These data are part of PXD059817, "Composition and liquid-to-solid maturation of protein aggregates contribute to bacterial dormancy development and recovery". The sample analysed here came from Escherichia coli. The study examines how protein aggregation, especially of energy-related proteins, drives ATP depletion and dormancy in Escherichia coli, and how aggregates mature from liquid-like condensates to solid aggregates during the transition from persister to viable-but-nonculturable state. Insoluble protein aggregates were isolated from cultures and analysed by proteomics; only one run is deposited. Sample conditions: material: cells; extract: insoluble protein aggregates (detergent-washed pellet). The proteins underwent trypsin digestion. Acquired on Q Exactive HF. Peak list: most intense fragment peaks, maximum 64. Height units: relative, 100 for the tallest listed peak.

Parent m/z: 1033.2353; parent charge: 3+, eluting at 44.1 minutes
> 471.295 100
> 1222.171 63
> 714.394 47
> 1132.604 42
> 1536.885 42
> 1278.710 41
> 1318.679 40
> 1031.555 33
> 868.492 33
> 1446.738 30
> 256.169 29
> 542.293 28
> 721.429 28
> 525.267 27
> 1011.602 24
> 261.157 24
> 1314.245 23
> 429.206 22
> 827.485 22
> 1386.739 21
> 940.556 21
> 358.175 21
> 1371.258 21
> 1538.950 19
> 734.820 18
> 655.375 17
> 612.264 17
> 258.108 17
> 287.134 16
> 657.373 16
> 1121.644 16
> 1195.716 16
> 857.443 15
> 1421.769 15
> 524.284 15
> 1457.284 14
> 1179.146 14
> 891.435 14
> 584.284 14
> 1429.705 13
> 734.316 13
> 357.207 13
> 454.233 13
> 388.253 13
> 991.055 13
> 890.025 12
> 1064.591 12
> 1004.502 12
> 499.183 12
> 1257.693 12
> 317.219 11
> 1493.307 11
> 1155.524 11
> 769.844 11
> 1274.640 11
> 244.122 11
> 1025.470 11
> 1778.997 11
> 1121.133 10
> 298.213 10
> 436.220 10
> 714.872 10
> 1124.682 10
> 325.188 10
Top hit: IAATNAISDIFAMGGKPIMAIAILGWPINK, secure
Mods: none
Calculated monoisotopic mass: 3096.6868 Da
Precursor mass error: -0.9 ppm
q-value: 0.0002
Organism: Escherichia coli
Precursor neutral mass: 3096.684 Da
Order not shown by the fragments: I1-A2, S8-D9, A12-M13, G14-K16, P17-M19, P27-I28, N29-K30
Peak labels: {"256.169": "b3", "261.157": "y2", "287.134": "int(ATN)", "298.213": "int(IAI)", "325.188": "int(PIN)", "357.207": "b4", "358.175": "int(AATN)", "454.233": "b5-NH3", "471.295": "y4", "524.284": "b6-H2O", "525.267": "b6-NH3", "542.293": "b6", "655.375": "b7", "657.373": "y5", "714.394": "y6", "827.485": "y7", "857.443": "b9", "890.025": "y17(2+)", "940.556": "y8", "991.055": "y19(2+)", "1011.602": "y9", "1064.591": "y20(2+)", "1121.133": "y21(2+)", "1121.644": "y21(2+) 13C", "1124.682": "y10", "1195.716": "y11", "1222.171": "y23(2+)", "1278.710": "y24(2+)", "1314.245": "y25(2+)", "1371.258": "y26(2+)", "1421.769": "y27(2+)", "1457.284": "y28(2+)", "1536.885": "y14"}